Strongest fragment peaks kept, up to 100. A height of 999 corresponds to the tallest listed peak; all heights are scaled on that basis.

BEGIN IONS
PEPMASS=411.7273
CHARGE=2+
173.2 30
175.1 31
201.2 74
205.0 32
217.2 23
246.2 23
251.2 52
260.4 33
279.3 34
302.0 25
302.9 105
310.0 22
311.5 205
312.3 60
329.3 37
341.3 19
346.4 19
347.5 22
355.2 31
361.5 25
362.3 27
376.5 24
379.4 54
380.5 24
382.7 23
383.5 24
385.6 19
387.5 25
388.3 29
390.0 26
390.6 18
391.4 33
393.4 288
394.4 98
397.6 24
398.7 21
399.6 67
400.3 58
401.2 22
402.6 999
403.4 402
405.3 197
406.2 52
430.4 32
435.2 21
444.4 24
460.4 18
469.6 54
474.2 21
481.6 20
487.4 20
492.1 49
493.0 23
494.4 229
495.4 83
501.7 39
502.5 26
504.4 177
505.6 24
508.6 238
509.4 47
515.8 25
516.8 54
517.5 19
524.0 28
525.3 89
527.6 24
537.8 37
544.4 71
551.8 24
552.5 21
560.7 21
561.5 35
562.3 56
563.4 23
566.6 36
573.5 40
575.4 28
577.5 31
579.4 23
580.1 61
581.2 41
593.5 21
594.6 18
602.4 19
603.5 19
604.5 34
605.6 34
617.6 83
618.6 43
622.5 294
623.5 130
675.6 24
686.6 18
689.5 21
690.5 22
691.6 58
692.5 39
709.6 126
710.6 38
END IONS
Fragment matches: 175.1 (y1 +R), 246.2 (y2 +A), 393.4 (y3 +F), 494.4 (y4 +T), 622.5 (y5 +Q), 709.6 (y6 +S), 201.2 (b2 +LS), 329.3 (b3 +Q), 430.4 (b4 +T), 302.9 (y5-H2O^2), 173.2 (a2), 402.6 (parent-H2O^2), 394.4 (y3 isotope), 495.4 (y4 isotope), 623.5 (y5 isotope), 710.6 (y6 isotope)
Hits: {"LSQTFAR": 0.98}
Mods: none | Monoisotopic mass: 821.4396 Da | Precursor error: +0.6 ppm | Matched intensity: 41% | Bonds covered: 6 of 6 | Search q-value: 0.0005 | Observed mass: 821.440 Da | Order not shown by the fragments: none

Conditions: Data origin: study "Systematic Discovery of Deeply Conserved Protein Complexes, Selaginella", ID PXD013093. The sample comes from Selaginella moellendorffii. Proteins were digested with trypsin. Spectrometer: Orbitrap Fusion Lumos. Fragments were measured at unit resolution, so match them within 0.5 m/z.